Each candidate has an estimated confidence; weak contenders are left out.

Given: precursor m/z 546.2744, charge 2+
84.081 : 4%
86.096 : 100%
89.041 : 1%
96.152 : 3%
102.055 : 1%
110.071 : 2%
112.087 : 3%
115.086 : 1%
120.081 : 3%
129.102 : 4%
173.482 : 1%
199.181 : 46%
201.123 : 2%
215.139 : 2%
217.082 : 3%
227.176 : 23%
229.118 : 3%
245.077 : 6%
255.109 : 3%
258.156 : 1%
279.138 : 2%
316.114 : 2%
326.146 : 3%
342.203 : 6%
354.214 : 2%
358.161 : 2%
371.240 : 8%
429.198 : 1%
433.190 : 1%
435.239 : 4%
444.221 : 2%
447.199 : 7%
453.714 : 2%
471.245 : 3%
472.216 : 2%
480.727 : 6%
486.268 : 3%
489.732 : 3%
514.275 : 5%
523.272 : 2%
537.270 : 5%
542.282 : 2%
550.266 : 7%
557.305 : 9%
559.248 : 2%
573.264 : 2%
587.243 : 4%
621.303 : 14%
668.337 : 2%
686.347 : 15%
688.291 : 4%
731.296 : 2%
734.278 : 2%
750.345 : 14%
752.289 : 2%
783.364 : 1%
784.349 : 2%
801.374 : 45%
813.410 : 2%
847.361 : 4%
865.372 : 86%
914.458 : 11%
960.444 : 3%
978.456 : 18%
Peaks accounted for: 279.138: y2+; 435.239: y3+; 550.266: y4+; 621.303: y5+; 750.345: y6+; 865.372: y7+; 433.190: y7++; 978.456: y8+; 489.732: y8++; 227.176: b2+; 342.203: b3+; 471.245: b4+; 542.282: b5+; 813.410: b7+; 960.444: b8+; 480.727: b8++; 215.139: y2-CH4SO+; 371.240: y3-CH4SO+; 486.268: y4-CH4SO+; 557.305: y5-CH4SO+; 686.347: y6-CH4SO+; 801.374: y7-CH4SO+; 847.361: y7-H2O+; 914.458: y8-CH4SO+; 472.216: b8-NH3++; 199.181: a2+; 514.275: p-CH4SO++; 537.270: p-H2O++; 201.123: int(LD-CO); 217.082: int(DE-CO); 229.118: int(LD); 245.077: int(DE); 316.114: int(DEA); 358.161: int(LDE); 429.198: int(LDEA); 86.096: Imm-L/I; 102.055: Imm-E; 112.087: Imm-R-NH3
Sequence: ILDEADRM[Oxidation]L 75% / IIDEADRM[Oxidation]I 20%
These differ only by I and L, which have the same mass.

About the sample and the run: The material is from Homo sapiens. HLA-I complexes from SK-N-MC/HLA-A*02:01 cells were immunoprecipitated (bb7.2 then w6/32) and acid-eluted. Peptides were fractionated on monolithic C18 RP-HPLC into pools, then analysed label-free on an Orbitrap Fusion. Conditions of this sample: run type: fraction series; strain: SK-N-MC expressing HLA-A*02:01; material: cells; health: Ewing sarcoma; treatment: interferon gamma; dose: 100 IU/mL; time: 24 h; extract: HLA class I peptides (bb7.2 immunoprecipitation); fraction: 10. There was no protease digestion in this experiment. The measurements used Orbitrap Fusion as the mass spectrometer and HCD for fragmentation.